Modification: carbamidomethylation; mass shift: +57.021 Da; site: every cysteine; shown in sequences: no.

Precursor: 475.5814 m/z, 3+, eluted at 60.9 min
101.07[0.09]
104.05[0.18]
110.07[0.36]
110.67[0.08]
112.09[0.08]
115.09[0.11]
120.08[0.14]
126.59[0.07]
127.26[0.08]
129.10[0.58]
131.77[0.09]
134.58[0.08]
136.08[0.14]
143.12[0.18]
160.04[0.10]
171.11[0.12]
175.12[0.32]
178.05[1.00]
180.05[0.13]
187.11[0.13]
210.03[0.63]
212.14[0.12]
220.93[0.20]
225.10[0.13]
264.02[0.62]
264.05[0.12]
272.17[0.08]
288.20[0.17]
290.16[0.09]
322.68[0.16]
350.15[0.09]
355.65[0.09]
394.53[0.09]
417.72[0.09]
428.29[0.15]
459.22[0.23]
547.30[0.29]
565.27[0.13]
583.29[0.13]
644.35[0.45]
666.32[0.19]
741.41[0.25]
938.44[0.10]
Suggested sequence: HSLSSATPPPFQR
ID confidence: 0.99
Modified residues: none; Mass error: +1.1 ppm; Intensity explained: 31%; Bonds covered: 6 of 12; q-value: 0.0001; From protein: Uncharacterized protein (LtaPh_0202800, A0A640K837); Position in protein: 183-195; Taxon: Leishmania tarentolae; Order not fixed by the main ion series: H1-S2, L3-A6, P10-Q12
Peak labels:
y1: 175.12
y4: 547.30
y5: 644.35
y5(2+): 322.68
y6: 741.41
b2: 225.10
b6: 583.29
b6-H2O: 565.27
b7-H2O: 666.32
imm Q: 101.07
imm H: 110.07
imm R-NH3: 112.09
imm F: 120.08

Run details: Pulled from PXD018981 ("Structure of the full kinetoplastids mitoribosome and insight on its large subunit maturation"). Species in the dataset: Leishmania tarentolae and Trypanosoma cruzi cruzi. The digestion used trypsin. For these measurements the instrument was Q Exactive and fragmentation was done by HCD.